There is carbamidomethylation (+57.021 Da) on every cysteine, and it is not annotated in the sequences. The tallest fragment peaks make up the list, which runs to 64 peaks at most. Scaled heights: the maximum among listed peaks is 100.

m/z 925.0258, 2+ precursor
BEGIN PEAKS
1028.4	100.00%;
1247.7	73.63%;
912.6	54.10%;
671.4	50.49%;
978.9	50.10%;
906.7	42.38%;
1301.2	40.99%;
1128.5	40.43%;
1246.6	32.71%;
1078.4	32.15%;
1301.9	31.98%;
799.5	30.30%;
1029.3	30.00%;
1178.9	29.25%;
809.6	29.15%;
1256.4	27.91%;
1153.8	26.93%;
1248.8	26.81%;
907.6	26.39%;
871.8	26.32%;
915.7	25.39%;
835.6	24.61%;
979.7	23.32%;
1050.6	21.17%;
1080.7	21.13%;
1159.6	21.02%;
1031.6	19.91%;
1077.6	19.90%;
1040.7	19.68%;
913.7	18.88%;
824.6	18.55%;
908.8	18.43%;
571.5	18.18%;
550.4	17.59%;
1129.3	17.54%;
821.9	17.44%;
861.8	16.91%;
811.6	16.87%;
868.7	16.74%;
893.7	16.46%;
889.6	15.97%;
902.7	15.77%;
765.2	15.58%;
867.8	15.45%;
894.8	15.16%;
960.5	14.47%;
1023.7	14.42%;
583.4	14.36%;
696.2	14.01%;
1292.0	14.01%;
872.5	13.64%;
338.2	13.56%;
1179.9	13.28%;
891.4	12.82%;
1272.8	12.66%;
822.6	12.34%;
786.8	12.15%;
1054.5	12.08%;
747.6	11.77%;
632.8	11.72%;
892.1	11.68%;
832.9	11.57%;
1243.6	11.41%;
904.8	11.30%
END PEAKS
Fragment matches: y(6) = 671.4, y(7) +K = 799.5, y(8) +I = 912.6, y(9) +Q = 1040.7, y(10) +L = 1153.8, b(3) +[Gln->pyro-Glu]-QLL = 338.2, b(7) = 809.6, b(9) +QI = 1050.6, y(9)-NH3 = 1023.7, b(5)-H2O = 550.4, y(8) M+1 = 913.7
Peptide: [Gln->pyro-Glu]-QLLTEQLQIKPVQAEK (fairly confident)
Precursor error: +0.7 ppm; Matched intensity: 20%; Bond coverage: 6 of 15; From protein: Thiamine diphosphokinase (NWMN_1133, A0A0H3K8C8); Protein positions: 58-73; Measured neutral mass: 1848.037 Da; Order taken from the database: Q1-L3, T4-Q6, P11-K16

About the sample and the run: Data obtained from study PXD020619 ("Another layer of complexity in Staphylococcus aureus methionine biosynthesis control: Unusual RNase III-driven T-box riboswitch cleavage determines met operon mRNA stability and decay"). The specimen is from Staphylococcus aureus subsp. aureus str. Newman. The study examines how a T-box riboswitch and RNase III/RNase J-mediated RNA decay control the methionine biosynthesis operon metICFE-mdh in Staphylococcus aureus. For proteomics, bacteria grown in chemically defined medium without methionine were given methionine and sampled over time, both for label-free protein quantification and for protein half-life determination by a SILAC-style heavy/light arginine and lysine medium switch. The protease here was trypsin. Precursor fragmentation: CID. Fragment tolerance: 0.5 m/z.